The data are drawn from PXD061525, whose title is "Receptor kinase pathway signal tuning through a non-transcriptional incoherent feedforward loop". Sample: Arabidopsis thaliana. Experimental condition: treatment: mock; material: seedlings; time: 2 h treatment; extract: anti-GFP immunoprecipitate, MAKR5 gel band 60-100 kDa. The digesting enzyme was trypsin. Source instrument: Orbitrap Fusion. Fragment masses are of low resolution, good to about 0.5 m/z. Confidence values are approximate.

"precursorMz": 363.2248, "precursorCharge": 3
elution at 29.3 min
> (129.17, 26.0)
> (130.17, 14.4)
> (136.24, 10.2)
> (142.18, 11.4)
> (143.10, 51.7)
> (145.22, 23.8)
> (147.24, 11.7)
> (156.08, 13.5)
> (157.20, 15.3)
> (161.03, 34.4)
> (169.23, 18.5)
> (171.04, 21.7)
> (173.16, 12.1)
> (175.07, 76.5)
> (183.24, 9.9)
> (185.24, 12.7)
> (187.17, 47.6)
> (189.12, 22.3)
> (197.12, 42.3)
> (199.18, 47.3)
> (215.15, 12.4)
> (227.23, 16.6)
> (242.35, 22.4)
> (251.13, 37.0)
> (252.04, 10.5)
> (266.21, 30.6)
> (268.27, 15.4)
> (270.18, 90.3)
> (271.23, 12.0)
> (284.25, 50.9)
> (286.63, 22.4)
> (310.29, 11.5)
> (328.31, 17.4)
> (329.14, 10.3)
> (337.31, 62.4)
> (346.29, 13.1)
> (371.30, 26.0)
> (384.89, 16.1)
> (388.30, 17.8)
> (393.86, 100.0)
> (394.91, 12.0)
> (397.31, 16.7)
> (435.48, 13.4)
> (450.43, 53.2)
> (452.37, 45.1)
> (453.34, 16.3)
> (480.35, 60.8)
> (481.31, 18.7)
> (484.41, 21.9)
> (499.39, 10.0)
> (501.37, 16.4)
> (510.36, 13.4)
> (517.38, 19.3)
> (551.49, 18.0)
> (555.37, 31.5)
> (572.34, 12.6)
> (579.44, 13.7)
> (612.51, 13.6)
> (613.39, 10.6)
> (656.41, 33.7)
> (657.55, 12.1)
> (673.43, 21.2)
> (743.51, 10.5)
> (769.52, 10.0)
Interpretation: STLLTAIGRR
Conf.: very high, 99%
Theoretical neutral mass: 1086.6509 Da
Precursor mass error: +1.5 ppm
Cleavages seen: 7 of 9
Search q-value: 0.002
Organism: Arabidopsis thaliana
Assignments: 393.86 [y7++], 175.07 [y1], 337.31 [y6++], 450.43 [y8++], 251.13 [y4++], 161.03 [a2], 286.63 [y5++], 189.12 [b2], 171.04 [b2-H2O], 673.43 [y6], 388.30 [y3], 397.31 [b4-H2O], 501.37 [y4], 572.34 [y5]